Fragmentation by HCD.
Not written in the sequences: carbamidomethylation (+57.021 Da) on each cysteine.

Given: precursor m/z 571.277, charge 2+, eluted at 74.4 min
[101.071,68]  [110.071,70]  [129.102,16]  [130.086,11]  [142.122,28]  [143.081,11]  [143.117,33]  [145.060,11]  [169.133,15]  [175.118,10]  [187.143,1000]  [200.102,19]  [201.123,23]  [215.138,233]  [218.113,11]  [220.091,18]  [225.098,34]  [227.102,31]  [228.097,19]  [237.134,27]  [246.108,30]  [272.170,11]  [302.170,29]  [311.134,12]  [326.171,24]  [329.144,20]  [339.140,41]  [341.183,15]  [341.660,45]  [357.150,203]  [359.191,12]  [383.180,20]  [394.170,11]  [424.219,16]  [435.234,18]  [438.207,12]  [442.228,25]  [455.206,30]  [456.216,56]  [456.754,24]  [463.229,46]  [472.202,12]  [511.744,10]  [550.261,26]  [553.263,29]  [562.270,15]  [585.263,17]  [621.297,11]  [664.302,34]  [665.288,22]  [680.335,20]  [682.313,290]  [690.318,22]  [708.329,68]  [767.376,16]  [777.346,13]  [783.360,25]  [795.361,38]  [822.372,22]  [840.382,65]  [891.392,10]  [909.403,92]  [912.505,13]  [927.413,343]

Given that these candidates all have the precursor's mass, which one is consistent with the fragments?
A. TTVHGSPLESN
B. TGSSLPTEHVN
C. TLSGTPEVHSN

C, i.e. TLSGTPEVHSN. The counts of b and y ions that match are 4 for A, 1 for B and 12 for C.

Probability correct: 99%
Fragment matches:
- 110.071: immonium H
- 145.060: SG internal
- 187.143: a2
- 201.123: LS internal
- 215.138: b2
- 220.091: y2
- 225.098: HS internal
- 227.102: PE internal
- 228.097: SGT-H2O internal
- 237.134: VH internal
- 246.108: SGT internal
- 302.170: b3
- 326.171: PEV internal
- 339.140: y3-H2O
- 341.183: b4-H2O
- 341.660: y6^2+
- 357.150: y3
- 359.191: b4
- 383.180: y7-H2O^2+
- 438.207: y4-H2O
- 442.228: b5-H2O
- 455.206: y9-H2O^2+
- 456.216: y4
- 463.229: PEVH internal
- 511.744: y10-H2O^2+
- 550.261: PEVHS internal
- 562.270: precursor-H2O^2+
- 585.263: y5
- 664.302: y6-H2O
- 665.288: y6-NH3
- 682.313: y6
- 783.360: y7
- 822.372: y8-H2O
- 840.382: y8
- 909.403: y9-H2O
- 927.413: y9